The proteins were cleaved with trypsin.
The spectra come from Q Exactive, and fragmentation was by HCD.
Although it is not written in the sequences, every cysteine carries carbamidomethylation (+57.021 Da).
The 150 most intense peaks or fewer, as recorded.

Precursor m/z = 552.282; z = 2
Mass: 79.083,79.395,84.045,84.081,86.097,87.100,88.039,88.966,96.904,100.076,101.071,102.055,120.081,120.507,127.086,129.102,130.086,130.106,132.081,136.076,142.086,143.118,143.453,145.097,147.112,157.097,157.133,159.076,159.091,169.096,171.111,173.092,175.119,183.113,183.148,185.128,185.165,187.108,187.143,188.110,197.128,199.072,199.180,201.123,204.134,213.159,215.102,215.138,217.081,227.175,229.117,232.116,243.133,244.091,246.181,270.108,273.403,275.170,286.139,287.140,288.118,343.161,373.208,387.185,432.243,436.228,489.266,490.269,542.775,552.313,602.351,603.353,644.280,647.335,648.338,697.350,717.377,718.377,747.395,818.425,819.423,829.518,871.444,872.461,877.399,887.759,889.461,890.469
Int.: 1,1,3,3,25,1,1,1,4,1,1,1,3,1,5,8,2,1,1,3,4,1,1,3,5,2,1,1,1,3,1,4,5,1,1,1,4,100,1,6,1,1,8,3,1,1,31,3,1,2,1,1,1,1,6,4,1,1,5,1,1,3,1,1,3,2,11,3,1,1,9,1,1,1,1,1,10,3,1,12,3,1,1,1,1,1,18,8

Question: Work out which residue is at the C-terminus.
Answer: K, that is, lysine.

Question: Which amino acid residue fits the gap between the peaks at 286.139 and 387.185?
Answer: Spacing 101.046 -> threonine (T), residue mass 101.048.

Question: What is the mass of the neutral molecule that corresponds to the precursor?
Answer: The value is 1102.549 Da, the product of (m/z − 1.00728) and 2.

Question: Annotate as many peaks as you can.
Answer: 84.045 immonium E-H2O; 84.081 immonium K-NH3; 86.097 immonium L/I; 87.100 immonium L/I isotope; 88.039 a1+; 102.055 immonium E; 129.102 y1-H2O+; 130.086 y1-NH3+; 130.106 y1-H2O+ isotope; 143.118 int VA-CO; 145.097 int AT-CO; 147.112 y1+; 171.111 int VA; 173.092 int AT; 187.108 a2+; 188.110 a2+ isotope; 199.072 int TD-H2O; 201.123 int DI-CO; 215.102 b2+; 217.081 int TD; 229.117 int DI; 244.091 int GGE; 246.181 y2+; 270.108 int ATD-H2O; 286.139 b3+; 287.140 b3+ isotope; 288.118 int ATD; 343.161 int DIGG; 387.185 b4+; 432.243 y4+; 436.228 y9-H2O++; 489.266 y5+; 490.269 y5+ isotope; 602.351 y6+; 603.353 y6+ isotope; 717.377 y7+; 718.377 y7+ isotope; 818.425 y8+; 819.423 y8+ isotope; 871.444 y9-H2O+; 889.461 y9+; 890.469 y9+ isotope

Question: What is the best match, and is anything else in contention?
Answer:
#1 DVATDIGGEVK (prob. 99%)

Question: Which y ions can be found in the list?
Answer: y1, y2, y4, y5, y6, y7, y8 and y9.